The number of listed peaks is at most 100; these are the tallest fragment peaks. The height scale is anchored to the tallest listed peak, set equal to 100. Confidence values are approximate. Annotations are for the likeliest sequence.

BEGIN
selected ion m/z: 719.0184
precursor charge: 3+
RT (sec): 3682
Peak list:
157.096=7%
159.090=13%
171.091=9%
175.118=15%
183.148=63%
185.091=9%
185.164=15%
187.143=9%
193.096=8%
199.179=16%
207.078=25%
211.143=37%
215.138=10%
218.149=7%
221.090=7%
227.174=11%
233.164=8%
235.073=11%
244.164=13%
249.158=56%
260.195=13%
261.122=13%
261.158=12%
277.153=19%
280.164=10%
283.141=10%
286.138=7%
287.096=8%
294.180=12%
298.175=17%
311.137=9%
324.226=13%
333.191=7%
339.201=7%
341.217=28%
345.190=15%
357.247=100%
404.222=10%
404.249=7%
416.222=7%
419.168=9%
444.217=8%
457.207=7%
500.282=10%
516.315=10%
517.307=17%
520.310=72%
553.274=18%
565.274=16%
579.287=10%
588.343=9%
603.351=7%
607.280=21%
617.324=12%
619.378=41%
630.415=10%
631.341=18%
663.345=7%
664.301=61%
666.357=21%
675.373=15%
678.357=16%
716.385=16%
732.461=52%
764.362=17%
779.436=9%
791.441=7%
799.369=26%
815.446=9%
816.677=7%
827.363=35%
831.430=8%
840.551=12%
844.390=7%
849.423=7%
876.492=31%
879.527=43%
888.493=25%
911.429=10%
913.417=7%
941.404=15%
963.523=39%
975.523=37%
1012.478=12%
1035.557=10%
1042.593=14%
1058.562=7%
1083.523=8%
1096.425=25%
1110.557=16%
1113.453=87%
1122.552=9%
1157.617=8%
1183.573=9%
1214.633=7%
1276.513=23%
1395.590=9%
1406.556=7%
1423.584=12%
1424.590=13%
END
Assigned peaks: 260.195 y(2) +IK; 357.247 y(3) +P; 520.310 y(4) +Y; 619.378 y(5) +V; 732.461 y(6) +L; 879.527 y(7) +F; 1042.593 y(8) +Y; 1157.617 y(9) +D; 1214.633 y(10) +G; 444.217 b(4); 607.280 b(5) +Y; 664.301 b(6) +G; 827.363 b(7) +Y; 941.404 b(8) +N; 1113.453 b(10) +GD; 1276.513 b(11) +Y; 1423.584 b(12) +F; 1096.425 b(10)-NH3; 1406.556 b(12)-NH3; 416.222 a(4); 579.287 a(5); 799.369 a(7); 913.417 a(8); 1395.590 a(12); 287.096 int. NGD; 1424.590 b(12) 13C
Candidate peptides:
1) ARESYGYNGDYFLVYPIK - 99%
Modifications: none
Matched intensity: 41%
Cleavages seen: 13 of 17
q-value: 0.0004
Measured neutral mass: 2154.033 Da

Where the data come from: The peptides result from digestion with trypsin. Run on Orbitrap Fusion Lumos, fragmented with HCD.